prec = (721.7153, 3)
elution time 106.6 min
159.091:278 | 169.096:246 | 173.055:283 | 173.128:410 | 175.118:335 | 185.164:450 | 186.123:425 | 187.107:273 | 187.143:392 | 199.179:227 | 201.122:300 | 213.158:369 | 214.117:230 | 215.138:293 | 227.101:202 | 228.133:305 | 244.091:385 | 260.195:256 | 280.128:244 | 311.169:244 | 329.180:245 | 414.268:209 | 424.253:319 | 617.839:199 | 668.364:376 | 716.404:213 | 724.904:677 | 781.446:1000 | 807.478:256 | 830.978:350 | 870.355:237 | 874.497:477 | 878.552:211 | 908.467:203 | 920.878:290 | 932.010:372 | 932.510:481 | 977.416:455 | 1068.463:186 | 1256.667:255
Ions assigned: 260.195 is y2 +IK, 908.467 is y8, 617.839 is y11^2+ +GLR, 668.364 is y12^2+ +T, 724.904 is y13^2+ +L, 781.446 is y14^2+ +L, 830.978 is y15^2+ +V, 874.497 is y16^2+ +S, 932.010 is y17^2+ +D, 173.055 is b2 +GD, 932.510 is y17^2+ isotope
Proposed peptide: GDQDSVLLTGLRPGTEYTIK
Probability correct: 0.99
PTMs: none; Calculated mass: 2162.1219 Da; Matched intensity: 36%; Precursor neutral mass: 2162.124 Da

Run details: Material from Sparus aurata was analysed. Recorded for this sample: material: skin mucus; treatment: hypoxia. Proteolytic enzyme: trypsin. Spectra were acquired on Q Exactive.